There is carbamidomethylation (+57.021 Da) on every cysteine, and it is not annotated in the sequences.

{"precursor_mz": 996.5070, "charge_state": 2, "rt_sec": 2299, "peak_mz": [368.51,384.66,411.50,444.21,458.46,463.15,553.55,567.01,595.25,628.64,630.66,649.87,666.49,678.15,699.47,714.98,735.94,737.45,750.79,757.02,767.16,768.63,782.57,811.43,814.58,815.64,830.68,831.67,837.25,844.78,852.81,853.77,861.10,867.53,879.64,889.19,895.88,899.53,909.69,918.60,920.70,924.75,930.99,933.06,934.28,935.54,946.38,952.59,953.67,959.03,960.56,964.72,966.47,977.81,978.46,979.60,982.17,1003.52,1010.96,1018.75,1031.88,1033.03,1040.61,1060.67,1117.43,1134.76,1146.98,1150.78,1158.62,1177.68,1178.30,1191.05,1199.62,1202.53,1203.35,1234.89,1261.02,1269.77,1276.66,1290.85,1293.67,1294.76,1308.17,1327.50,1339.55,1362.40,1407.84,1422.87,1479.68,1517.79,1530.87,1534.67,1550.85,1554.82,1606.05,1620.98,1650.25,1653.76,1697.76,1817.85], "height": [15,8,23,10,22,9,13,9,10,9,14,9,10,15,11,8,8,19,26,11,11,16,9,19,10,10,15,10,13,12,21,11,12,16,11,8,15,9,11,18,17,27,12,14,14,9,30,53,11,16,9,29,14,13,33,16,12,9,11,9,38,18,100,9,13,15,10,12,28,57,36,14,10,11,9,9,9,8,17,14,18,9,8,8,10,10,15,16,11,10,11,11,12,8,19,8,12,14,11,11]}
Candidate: GVDVAQNMHPEDAAVAIVR [99%]
Modifications: none | Formula: C84H138N26O28S | Theoretical neutral mass: 1990.9895 Da | Precursor mass error: +5.0 ppm | Matched intensity: 28% | Backbone bonds with an ion: 11 of 18 | Measured neutral mass: 1990.999 Da | Order not fixed by the main ion series: G1-V2, V4-A5, N7-M8, P10-E11, A14-V15, I17-R19
Peaks accounted for: y4 (458.46), y6 (628.64), b7-H2O (666.49), y7 (699.47), y8 (814.58), y16++ (861.10), y17++ (918.60), b9-NH3 (935.54), b9 (952.59), b9 M+1 (953.67), y10 (1040.61), y11 (1177.68), b12-NH3 (1276.66), b12 (1293.67), b12 M+1 (1294.76), y13 (1422.87), b15-NH3 (1517.79), b15 (1534.67), y14 (1550.85), b16 (1606.05)

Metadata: Recorded for this sample: organism: Thraustochytrium sp; strain: ATCC 26185; material: cells; treatment: NaCl 0 g/L. Proteolysis: trypsin. Fragmented using CID. Fragments were measured at unit resolution, so match them within 0.5 m/z.